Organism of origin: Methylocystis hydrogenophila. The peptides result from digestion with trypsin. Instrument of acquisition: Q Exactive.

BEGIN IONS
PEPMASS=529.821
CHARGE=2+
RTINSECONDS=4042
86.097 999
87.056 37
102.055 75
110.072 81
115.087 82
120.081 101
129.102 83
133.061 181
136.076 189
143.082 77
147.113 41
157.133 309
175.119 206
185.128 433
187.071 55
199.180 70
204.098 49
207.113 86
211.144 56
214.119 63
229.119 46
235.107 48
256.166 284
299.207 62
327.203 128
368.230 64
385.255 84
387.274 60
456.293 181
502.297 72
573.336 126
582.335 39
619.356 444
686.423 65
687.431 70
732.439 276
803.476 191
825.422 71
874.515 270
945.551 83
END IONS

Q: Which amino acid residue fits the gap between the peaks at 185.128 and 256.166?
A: Observed difference: 71.038. Matching residue: alanine (A). Residue mass: 71.037.

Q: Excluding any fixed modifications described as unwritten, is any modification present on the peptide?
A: No, there is none to report.

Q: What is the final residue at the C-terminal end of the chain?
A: R, that is, arginine.

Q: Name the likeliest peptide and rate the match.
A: LAAALYAPLR [0.99]

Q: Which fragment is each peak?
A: 175.119 is y1+, 385.255 is y3+, 456.293 is y4+, 619.356 is y5+, 732.439 is y6+, 803.476 is y7+, 874.515 is y8+, 945.551 is y9+, 185.128 is b2+, 256.166 is b3+, 327.203 is b4+, 368.230 is y3-NH3+, 157.133 is a2+, 299.207 is a4+, 115.087 is internal-AA-CO, 143.082 is internal-AA, 207.113 is internal-YA-CO, 211.144 is internal-PL, 214.119 is internal-AAA, 235.107 is internal-YA, 86.097 is imm L/I, 136.076 is imm Y

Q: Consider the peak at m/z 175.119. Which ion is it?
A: The ion observed at m/z 175.119 is y1+. It represents the last residue (R), charge 1+.